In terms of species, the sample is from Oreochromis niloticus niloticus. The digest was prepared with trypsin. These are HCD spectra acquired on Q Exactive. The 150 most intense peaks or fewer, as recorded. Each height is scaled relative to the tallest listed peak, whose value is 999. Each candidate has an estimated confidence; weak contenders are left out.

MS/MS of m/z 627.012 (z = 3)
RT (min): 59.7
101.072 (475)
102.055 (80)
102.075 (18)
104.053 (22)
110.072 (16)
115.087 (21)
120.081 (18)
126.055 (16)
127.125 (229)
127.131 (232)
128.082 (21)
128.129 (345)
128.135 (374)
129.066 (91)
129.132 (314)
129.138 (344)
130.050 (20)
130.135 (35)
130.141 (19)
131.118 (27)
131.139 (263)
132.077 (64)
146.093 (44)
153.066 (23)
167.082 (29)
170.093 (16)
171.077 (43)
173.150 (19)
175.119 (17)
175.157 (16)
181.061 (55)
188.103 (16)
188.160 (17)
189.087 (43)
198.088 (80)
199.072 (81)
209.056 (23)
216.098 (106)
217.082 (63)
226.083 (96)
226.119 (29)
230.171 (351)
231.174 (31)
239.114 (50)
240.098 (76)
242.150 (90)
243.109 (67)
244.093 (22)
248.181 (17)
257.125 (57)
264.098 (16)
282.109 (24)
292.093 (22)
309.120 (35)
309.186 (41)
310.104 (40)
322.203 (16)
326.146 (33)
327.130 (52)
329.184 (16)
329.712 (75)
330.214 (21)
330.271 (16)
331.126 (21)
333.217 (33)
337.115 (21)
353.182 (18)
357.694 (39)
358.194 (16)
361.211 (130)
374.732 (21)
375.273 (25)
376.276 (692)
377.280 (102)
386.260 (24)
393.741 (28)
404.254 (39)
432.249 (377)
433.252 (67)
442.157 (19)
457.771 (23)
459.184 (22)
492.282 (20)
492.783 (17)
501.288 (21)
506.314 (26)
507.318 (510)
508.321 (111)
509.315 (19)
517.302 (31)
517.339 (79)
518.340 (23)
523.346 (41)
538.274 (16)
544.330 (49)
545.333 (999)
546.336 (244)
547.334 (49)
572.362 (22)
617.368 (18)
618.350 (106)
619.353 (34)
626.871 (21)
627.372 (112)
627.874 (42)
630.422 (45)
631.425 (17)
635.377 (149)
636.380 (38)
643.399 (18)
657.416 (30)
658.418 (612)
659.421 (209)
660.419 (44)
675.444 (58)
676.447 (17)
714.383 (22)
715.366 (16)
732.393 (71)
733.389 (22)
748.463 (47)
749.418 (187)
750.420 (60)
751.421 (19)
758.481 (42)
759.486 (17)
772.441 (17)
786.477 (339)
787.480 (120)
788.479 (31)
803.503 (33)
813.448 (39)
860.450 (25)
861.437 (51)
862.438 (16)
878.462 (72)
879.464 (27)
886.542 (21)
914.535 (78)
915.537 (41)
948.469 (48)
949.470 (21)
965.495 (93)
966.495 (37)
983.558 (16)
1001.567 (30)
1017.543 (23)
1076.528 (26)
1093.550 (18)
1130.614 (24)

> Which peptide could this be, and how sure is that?
[TMT6plex]-MALLQQSENQMK[TMT6plex]
Confidence in the match: 0.99
Other possibilities: none in contention

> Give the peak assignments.
101.072	imm. Q
102.055	imm. E
102.075	imm. Q 13C
104.053	imm. M
127.125	reporter
127.131	reporter
128.129	reporter
128.135	reporter
129.132	reporter
129.138	reporter
130.135	reporter
130.141	reporter
131.139	reporter
188.103	int(QS-CO)
189.087	int(SE-CO)
198.088	int(QS-H2O)
199.072	int(SE-H2O)
216.098	int(QS)
217.082	int(SE)
226.083	int(EN-H2O)
230.171	tag ion
231.174	tag ion 13C
242.150	int(LQ)
243.109	int(NQ)
244.093	int(EN)
257.125	int(QQ)
331.126	int(SEN)
333.217	a1
361.211	b1
376.276	y1
377.280	y1 13C
404.254	a2
432.249	b2
433.252	b2 13C
459.184	int(QSEN)
507.318	y2
508.321	y2 13C
517.339	a3
518.340	a3 13C
538.274	y7-H2O²⁺
545.333	b3
546.336	b3 13C
617.368	y3-H2O
618.350	y3-NH3
619.353	y3-NH3 13C
630.422	a4
631.425	a4 13C
635.377	y3
636.380	y3 13C
658.418	b4
659.421	b4 13C
660.419	b4 13C2
732.393	y4-NH3
749.418	y4
750.420	y4 13C
751.421	y4 13C2
758.481	a5
759.486	a5 13C
786.477	b5
787.480	b5 13C
788.479	b5 13C2
860.450	y5-H2O
861.437	y5-NH3
862.438	y5-NH3 13C
878.462	y5
879.464	y5 13C
886.542	a6
914.535	b6
915.537	b6 13C
948.469	y6-NH3
949.470	y6-NH3 13C
965.495	y6
966.495	y6 13C
983.558	b7-H2O
1001.567	b7
1076.528	y7-NH3
1093.550	y7
1130.614	b8

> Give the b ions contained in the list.
b1, b2, b3, b4, b5, b6, b7 and b8.

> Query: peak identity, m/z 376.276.
Peak m/z 376.276 -> y1: the last residue (K), charge 1+.